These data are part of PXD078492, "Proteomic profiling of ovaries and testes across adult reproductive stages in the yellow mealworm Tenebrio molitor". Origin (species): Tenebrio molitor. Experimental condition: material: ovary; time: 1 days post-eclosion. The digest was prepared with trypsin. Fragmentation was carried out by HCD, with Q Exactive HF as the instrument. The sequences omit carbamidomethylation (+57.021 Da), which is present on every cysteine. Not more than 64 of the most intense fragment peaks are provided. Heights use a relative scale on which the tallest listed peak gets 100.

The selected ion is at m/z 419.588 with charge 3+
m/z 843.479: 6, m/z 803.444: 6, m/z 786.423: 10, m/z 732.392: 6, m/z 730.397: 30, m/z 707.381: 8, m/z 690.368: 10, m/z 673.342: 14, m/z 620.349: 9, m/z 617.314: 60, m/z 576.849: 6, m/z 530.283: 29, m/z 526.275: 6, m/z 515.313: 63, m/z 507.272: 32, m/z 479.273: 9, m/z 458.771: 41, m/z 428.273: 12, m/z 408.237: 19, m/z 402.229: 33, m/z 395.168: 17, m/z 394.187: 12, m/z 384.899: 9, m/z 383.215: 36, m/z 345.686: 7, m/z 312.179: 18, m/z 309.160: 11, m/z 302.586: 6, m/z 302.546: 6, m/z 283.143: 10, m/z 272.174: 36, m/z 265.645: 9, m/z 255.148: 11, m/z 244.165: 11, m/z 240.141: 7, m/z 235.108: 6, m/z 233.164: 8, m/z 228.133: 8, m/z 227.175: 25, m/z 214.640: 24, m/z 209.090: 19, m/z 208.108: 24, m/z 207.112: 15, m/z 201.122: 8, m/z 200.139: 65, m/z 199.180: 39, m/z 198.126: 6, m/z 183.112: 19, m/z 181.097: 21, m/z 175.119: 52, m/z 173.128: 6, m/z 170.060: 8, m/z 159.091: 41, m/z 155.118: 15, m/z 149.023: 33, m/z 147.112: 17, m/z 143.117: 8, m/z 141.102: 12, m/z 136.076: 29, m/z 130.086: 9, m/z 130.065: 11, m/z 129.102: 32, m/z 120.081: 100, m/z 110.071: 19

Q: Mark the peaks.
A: 175.12 = y(1); 272.17 = y(2); 428.27 = y(3); 214.64 = y(3)++; 690.37 = y(5); 345.69 = y(5)++; 803.44 = y(6); 402.23 = y(6)++; 458.77 = y(7)++; 515.31 = y(8)++; 228.13 = b(2); 255.15 = y(2)-NH3; 526.28 = y(4)-NH3; 673.34 = y(5)-NH3; 786.42 = y(6)-NH3; 200.14 = a(2); 120.08 = immonium F

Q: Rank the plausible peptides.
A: NILLLFDRPR
Confidence in the match: confident
Close rivals: none close